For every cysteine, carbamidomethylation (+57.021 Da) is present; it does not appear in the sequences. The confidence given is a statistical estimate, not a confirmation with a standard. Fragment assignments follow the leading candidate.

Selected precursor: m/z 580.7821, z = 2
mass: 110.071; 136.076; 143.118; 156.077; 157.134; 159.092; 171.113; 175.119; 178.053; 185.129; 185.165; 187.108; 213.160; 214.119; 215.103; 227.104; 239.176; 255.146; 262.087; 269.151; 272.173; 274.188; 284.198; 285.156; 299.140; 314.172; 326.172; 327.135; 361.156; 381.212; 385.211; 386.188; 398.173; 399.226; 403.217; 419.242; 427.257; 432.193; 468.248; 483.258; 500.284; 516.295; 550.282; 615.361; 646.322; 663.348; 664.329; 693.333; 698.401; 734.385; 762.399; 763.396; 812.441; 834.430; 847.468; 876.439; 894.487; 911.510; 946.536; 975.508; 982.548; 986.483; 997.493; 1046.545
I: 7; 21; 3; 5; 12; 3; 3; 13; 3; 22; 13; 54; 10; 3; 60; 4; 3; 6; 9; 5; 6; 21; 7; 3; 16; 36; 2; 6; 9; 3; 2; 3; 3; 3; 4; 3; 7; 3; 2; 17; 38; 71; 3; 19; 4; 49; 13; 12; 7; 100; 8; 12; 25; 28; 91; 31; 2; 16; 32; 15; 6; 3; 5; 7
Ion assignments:
m/z 175.119: y1 +R
m/z 403.217: y3 +PM
m/z 550.282: y4 +F
m/z 664.329: y5 +N
m/z 763.396: y6 +V
m/z 834.430: y7 +A
m/z 997.493: y8 +Y
m/z 327.135: b2 +YY
m/z 398.173: b3 +A
m/z 386.188: y3-NH3
m/z 299.140: a2
m/z 136.076: imm(Y)
Sequence: YYAVNFPMR (high); YYAVNFMPR (very low)
Two adjacent residues could be the other way round.
Observed mass: 1159.550 Da; Order taken from the database: P7-M8

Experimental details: Species: Mus musculus. The protease used was trypsin. Instrument for these spectra: Orbitrap Fusion Lumos. The software merged each recognised isotope cluster into one peak at charge 1.